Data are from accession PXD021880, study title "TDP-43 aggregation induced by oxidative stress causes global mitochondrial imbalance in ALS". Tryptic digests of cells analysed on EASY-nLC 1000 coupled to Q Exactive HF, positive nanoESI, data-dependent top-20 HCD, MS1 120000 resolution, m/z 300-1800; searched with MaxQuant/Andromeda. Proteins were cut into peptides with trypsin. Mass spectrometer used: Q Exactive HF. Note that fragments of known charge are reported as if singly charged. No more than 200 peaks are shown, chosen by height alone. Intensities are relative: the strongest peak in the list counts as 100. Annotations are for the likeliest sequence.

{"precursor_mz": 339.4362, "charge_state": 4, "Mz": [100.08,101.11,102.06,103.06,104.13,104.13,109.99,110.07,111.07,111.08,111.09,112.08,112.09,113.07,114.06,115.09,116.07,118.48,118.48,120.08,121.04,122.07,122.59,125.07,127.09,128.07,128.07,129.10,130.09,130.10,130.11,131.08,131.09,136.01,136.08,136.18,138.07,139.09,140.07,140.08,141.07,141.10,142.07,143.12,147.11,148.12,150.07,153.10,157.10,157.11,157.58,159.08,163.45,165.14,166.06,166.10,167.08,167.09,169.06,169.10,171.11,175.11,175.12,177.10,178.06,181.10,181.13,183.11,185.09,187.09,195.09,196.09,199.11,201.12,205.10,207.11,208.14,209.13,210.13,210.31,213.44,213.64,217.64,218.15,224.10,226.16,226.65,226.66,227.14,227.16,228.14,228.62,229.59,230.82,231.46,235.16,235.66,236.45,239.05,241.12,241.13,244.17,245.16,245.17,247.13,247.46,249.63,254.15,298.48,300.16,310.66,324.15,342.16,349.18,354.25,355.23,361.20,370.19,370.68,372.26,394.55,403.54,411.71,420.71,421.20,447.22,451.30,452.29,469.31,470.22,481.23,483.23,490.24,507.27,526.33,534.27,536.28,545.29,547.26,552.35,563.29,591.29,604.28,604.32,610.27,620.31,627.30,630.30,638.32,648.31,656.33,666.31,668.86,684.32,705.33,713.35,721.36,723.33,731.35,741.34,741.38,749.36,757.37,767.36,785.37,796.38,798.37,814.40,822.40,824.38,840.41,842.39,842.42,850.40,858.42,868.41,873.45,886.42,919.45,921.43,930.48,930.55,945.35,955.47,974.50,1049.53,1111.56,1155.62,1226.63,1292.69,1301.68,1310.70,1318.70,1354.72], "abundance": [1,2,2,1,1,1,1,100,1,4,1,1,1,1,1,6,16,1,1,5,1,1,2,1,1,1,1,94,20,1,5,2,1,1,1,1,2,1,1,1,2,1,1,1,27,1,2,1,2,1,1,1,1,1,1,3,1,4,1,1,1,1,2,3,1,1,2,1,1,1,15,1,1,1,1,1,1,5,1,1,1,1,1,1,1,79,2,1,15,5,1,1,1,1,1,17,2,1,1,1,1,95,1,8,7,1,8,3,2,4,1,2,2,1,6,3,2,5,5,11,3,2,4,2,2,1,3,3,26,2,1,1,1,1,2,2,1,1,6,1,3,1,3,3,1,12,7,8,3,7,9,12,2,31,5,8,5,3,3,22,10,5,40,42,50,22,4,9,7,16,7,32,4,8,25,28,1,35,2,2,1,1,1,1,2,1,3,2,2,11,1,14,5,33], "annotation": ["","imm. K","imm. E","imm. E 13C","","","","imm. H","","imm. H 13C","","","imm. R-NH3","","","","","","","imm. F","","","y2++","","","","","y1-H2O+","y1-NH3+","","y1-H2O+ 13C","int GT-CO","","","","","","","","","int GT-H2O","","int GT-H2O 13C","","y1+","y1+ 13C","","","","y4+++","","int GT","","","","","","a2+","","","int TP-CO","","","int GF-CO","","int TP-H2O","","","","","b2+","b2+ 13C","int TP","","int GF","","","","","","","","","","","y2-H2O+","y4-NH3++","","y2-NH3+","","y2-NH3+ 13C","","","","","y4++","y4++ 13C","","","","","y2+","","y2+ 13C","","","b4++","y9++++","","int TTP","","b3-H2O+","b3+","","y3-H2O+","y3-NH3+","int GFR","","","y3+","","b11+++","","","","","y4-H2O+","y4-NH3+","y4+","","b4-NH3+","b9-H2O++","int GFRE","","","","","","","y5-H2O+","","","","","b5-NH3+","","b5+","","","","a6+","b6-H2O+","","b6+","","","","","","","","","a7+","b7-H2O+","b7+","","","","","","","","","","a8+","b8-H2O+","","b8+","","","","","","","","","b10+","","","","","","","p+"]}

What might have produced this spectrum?
1. HGFREGTTPKPK - 0.99